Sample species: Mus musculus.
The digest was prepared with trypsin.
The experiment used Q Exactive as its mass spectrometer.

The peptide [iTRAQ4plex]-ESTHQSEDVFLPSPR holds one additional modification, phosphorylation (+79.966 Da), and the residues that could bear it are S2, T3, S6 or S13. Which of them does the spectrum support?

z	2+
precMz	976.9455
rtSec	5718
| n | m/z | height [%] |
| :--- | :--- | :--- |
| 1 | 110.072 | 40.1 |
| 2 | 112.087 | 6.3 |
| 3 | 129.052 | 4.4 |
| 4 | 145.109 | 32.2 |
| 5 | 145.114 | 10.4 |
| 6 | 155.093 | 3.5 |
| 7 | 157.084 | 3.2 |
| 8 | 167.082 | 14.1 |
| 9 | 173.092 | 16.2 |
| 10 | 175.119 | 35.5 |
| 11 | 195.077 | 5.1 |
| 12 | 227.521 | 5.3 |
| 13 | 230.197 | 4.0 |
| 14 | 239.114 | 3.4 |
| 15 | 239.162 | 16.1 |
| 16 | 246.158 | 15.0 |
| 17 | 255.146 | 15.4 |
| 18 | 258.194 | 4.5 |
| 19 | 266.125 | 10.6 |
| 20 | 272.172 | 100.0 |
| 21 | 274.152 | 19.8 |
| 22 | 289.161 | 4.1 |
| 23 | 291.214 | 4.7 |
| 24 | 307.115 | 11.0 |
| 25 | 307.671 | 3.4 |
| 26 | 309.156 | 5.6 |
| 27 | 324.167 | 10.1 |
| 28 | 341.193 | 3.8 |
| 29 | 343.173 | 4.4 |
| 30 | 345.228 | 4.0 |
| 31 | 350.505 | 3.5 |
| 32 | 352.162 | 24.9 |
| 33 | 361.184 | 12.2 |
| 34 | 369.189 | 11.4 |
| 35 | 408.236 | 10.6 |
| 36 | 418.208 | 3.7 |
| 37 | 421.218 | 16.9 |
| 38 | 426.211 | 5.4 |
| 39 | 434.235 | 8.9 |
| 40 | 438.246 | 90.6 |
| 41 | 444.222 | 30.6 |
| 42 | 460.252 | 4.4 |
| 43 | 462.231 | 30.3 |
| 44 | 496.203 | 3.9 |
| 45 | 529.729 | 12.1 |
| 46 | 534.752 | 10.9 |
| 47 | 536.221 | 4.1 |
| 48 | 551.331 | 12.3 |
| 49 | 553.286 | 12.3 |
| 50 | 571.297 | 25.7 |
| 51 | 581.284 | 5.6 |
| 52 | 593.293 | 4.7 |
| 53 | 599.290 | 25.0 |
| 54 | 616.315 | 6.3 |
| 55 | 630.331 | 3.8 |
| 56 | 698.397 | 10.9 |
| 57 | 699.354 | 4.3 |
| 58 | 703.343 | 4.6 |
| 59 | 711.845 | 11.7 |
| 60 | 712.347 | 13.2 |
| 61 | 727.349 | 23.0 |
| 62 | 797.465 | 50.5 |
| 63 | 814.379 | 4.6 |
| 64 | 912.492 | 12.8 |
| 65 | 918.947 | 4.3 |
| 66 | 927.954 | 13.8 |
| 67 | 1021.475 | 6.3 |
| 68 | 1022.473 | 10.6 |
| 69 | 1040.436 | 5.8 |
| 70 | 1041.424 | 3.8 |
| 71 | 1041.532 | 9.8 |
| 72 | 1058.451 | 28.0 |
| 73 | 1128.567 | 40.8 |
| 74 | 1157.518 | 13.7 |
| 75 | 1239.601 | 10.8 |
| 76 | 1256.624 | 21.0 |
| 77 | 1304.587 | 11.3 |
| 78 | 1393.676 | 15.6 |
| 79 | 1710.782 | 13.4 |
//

Modification site S13, peptide [iTRAQ4plex]-ESTHQSEDVFLPS[Phospho]PR. The site that agrees with b8 2+ at 529.729, b8 at 1058.451 and b9 at 1157.518 is S13 and not S6. Ion evidence (b3 at 462.231, b4 at 599.290 and b8 at 1058.451) fits S13, not T3. The ion evidence from b3 at 462.231, b4 at 599.290 and b8 at 1058.451 matches a modified S13 and not a modification on S2.

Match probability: 99%
Ion assignments:
| m/z | ion |
|---|---|
| 272.17 | y2 |
| 438.25 | y4-H3PO4 |
| 797.47 | y7-H3PO4 |
| 1128.57 | y10-H3PO4 |
| 110.07 | Imm-H |
| 175.12 | y1 |
| 145.11 | whole tag |
| 444.22 | b3-H2O |
| 462.23 | b3 |
| 1058.45 | b8 |
| 571.30 | a4 |
| 599.29 | b4 |
| 727.35 | b5 |
| 1256.62 | y11-H3PO4 |
| 274.15 | b1 |
| 1393.68 | y12-H3PO4 |
| 255.15 | y2-NH3 |
| 246.16 | a1 |
| 927.95 | precursor-H3PO4 2+ |
| 1157.52 | b9 |
| 912.49 | y8-H3PO4 |
| 551.33 | y5-H3PO4 |
| 361.18 | b2 |
| 529.73 | b8 2+ |
| 1304.59 | b10 |
| 698.40 | y6-H3PO4 |
| 266.13 | HQ internal |
| 1041.53 | y9-H3PO4 |
| 434.24 | a3 |
| 112.09 | Imm-R-NH3 |
| 1040.44 | b8-H2O |
| 581.28 | b4-H2O |
| 814.38 | b6 |
| 343.17 | b2-H2O |
| 699.35 | a5 |
| 536.22 | y4 |
| 341.19 | y3-H3PO4 |
| 1041.42 | b8-NH3 |
| 239.11 | TH internal |